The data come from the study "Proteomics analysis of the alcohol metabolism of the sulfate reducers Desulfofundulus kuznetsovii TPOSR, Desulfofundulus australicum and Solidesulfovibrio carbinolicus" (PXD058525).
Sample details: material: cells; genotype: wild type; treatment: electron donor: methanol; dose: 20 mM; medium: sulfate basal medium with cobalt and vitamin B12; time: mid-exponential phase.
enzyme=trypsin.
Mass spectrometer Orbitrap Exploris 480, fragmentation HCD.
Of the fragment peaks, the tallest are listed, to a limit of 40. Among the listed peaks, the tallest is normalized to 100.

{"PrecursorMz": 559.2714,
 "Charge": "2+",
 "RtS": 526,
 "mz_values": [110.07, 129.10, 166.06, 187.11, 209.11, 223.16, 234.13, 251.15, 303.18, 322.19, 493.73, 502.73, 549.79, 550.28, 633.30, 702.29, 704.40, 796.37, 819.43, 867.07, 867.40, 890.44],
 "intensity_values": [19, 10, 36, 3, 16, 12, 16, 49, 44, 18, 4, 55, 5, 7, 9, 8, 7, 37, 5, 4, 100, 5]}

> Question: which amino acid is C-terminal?
R = arginine.

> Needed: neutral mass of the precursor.
Multiplying (m/z − 1.00728) by 2 gives a neutral mass of 1116.528 Da.

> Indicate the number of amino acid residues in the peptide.
9 residues.

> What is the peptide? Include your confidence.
{"IHAYTNDQR": 0.90}

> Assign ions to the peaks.
Imm-H = 110.07, internal HA = 209.11, a2 = 223.16, b4-18^2+ = 234.13, b2 = 251.15, y2 = 303.18, b3 = 322.19, y8^2+ = 502.73, y5 = 633.30, y6 = 796.37, y7 = 867.40

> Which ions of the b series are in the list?
b2 and b3.

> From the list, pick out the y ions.
y2, y5, y6, y7 and y8.